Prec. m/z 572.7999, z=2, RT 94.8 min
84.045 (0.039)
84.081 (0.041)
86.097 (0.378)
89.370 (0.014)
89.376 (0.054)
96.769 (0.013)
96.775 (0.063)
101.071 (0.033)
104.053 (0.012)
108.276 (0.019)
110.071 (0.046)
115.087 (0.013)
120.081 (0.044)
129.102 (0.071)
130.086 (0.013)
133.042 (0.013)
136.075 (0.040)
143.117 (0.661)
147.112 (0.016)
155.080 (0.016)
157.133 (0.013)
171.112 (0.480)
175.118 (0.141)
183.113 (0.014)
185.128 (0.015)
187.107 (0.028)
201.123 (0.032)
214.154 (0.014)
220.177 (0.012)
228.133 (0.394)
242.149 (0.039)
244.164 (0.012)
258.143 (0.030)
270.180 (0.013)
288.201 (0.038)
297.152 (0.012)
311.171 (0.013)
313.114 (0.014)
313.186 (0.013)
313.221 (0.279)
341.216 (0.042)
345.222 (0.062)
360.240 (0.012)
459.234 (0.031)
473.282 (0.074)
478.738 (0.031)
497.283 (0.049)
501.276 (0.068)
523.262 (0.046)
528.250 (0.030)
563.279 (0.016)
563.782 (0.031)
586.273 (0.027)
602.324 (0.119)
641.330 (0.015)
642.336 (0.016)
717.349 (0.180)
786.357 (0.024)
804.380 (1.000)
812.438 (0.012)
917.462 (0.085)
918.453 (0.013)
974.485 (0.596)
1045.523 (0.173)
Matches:
1) VAGISDEQGIR	99%
PTMs: none | Chemical formula: C47H81N15O18 | Monoisotopic mass: 1143.5884 Da | Backbone bonds with an ion: 10 of 10 | Observed mass: 1143.585 Da | Cleavage: one end was not made by the enzyme | Order taken from the database: none
Interpreted peaks:
84.045 (0.039) E-H2O immonium
84.081 (0.041) unknown
86.097 (0.378) L/I immonium
89.370 (0.014) unknown
89.376 (0.054) unknown
96.769 (0.013) unknown
96.775 (0.063) unknown
101.071 (0.033) Q immonium
104.053 (0.012) unknown
108.276 (0.019) unknown
110.071 (0.046) unknown
115.087 (0.013) unknown
120.081 (0.044) unknown
129.102 (0.071) unknown
130.086 (0.013) unknown
133.042 (0.013) unknown
136.075 (0.040) unknown
143.117 (0.661) a2
147.112 (0.016) unknown
155.080 (0.016) unknown
157.133 (0.013) unknown
171.112 (0.480) b2
175.118 (0.141) y1
183.113 (0.014) int IS-H2O
185.128 (0.015) unknown
187.107 (0.028) unknown
201.123 (0.032) int IS
214.154 (0.014) unknown
220.177 (0.012) unknown
228.133 (0.394) b3
242.149 (0.039) int AGI
244.164 (0.012) unknown
258.143 (0.030) int GIS
270.180 (0.013) unknown
288.201 (0.038) y2
297.152 (0.012) unknown
311.171 (0.013) unknown
313.114 (0.014) unknown
313.186 (0.013) unknown
313.221 (0.279) a4
341.216 (0.042) b4
345.222 (0.062) y3
360.240 (0.012) unknown
459.234 (0.031) y8++
473.282 (0.074) y4
478.738 (0.031) y9-H2O++
497.283 (0.049) unknown
501.276 (0.068) unknown
523.262 (0.046) y10++
528.250 (0.030) unknown
563.279 (0.016) unknown
563.782 (0.031) unknown
586.273 (0.027) unknown
602.324 (0.119) y5
641.330 (0.015) unknown
642.336 (0.016) unknown
717.349 (0.180) y6
786.357 (0.024) unknown
804.380 (1.000) y7
812.438 (0.012) unknown
917.462 (0.085) y8
918.453 (0.013) unknown
974.485 (0.596) y9
1045.523 (0.173) y10

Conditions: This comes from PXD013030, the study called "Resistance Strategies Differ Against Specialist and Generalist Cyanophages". Recorded for this sample: organism: Synechococcus; treatment: cyanophage infection. Protease for the digest: trypsin. Instrument = Q Exactive; fragmentation = HCD.